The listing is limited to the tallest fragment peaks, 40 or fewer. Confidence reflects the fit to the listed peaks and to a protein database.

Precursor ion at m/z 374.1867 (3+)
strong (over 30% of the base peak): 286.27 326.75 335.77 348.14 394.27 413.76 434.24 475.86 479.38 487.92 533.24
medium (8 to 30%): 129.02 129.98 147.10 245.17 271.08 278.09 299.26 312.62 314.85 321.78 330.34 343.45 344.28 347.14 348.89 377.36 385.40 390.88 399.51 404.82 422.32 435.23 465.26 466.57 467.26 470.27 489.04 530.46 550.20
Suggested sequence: [Acetyl]-KYTDHGVMK (prob. 90%)
Modifications: acetylation on the N-terminus; Molecular formula: C49H77N13O15S; Calculated monoisotopic mass: 1119.5383 Da; Bond coverage: 7 of 8; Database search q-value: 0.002; From protein: RNA helicase (TCDM_04204, V5B1V6); Protein's organism: Trypanosoma cruzi
Peak annotations: 147.10: y_1; 278.09: y_2; 377.36: y_3; 434.24: y_4; 286.27: y_5^2; 394.27: y_7^2; 475.86: y_8^2; 550.20: b_4; 422.32: b_7^2; 487.92: b_8^2

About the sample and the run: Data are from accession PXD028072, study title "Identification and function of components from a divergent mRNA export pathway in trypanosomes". Species of origin: Trypanosoma cruzi Dm28c. Experimental condition: strain: Dm28c; treatment: pull-down bait TcSub2. Protease used: trypsin. Run on LTQ Orbitrap XL ETD. Fragments were measured at unit resolution, so match them within 0.5 m/z.